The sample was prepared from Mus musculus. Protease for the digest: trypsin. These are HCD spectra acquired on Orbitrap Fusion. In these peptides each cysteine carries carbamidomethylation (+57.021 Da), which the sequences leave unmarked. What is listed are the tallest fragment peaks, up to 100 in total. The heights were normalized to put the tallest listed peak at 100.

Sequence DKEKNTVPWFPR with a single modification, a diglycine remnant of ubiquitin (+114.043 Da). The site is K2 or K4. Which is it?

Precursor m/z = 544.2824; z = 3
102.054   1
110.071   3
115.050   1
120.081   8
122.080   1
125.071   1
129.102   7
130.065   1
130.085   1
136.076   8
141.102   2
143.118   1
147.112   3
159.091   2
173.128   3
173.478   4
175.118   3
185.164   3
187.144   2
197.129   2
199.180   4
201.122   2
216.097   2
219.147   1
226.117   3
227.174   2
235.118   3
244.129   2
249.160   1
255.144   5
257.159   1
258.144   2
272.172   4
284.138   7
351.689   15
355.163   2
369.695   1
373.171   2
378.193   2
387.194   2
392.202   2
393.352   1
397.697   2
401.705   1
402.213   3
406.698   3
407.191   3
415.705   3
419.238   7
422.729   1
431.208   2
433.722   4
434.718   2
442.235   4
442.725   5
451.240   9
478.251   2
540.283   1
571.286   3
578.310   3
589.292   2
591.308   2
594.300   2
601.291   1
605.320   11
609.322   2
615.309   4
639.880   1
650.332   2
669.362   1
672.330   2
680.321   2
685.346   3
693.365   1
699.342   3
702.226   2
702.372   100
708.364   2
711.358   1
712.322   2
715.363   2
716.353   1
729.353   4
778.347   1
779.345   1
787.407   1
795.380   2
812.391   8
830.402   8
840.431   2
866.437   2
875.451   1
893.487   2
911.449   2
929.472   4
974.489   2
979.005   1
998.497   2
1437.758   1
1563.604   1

b2 at 244.129 and b3 at 373.171 will fit K4 but will not fit K2. It is on K4, making the peptide DKEK(gg)NTVPWFPR.

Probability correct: 99%
Assigned peaks: {"y5": 702.372, "y5(2+)": 351.689, "y4": 605.320, "immonium F": 120.081, "b6-H2O": 812.391, "b6": 830.402, "y3": 419.238, "int. PW": 284.138, "y2-NH3": 255.144, "y2": 272.172, "b7": 929.472, "b4": 615.309, "b5": 729.353, "y1": 175.118, "b6-NH3(2+)": 407.191, "int. TV-CO": 173.128, "b6-H2O(2+)": 406.698, "b2-H2O": 226.117, "y3-NH3": 402.213, "b6(2+)": 415.705, "y5-NH3": 685.346, "int. PWF": 431.208, "b3": 373.171, "b7-H2O": 911.449, "int. KE": 258.144, "b2": 244.129, "immonium W": 159.091, "b3-H2O": 355.163, "int. TV": 201.122, "b5-NH3": 712.322, "int. NT": 216.097, "int. VP": 197.129, "immonium E": 102.054}